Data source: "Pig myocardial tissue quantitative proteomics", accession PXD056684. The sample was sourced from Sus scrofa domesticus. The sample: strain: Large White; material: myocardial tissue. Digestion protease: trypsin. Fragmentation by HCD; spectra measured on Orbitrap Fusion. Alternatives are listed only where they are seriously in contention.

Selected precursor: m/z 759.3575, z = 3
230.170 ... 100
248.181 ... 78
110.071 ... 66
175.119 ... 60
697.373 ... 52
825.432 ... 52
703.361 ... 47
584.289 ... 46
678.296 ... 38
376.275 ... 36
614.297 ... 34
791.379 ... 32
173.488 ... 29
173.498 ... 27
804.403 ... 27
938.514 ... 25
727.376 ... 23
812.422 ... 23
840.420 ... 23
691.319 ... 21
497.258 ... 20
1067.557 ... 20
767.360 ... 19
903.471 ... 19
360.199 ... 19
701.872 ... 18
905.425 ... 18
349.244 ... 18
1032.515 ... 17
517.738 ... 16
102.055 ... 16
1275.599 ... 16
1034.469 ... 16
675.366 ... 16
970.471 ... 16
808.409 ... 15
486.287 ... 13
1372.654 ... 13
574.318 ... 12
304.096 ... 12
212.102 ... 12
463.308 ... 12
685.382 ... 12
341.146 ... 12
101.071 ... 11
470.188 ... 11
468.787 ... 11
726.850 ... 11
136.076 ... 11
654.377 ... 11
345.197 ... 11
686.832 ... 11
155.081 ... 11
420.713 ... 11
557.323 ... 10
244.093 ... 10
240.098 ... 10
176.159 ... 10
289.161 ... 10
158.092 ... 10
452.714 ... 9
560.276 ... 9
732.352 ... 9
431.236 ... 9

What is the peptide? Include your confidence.
(+229.16)-FM(+15.99)NEHPGGEEVLMEQAGR
Conf.: confident
Close rivals: nothing close

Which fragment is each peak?
  101.071 immonium Q
  102.055 immonium E
  110.071 immonium H
  158.092 y1-NH3+
  175.119 y1+
  212.102 internal-PGG
  230.170 intact tag
  244.093 internal-GGE
  341.146 internal-PGGE
  349.244 a1+
  431.236 y4+
  452.714 b5++
  470.188 internal-PGGEE
  560.276 y5+
  574.318 b3-CH4SO+
  678.296 b10-H2O++
  686.832 y13++
  691.319 y6+
  703.361 b4-CH4SO+
  767.360 b4+
  804.403 y7+
  840.420 b5-CH4SO+
  903.471 y8+
  1032.515 y9+
  1275.599 y12+
  1372.654 y13+
Probable second peptide in the scan: (+229.16)-M(+15.99)EGDLNEM(+15.99)EIQLNHANR (3+, m/z 759.02): y2+ 289.161, y3+ 360.199, y4+ 497.258, b5+ 791.379, b6+ 905.425, b7+ 1034.469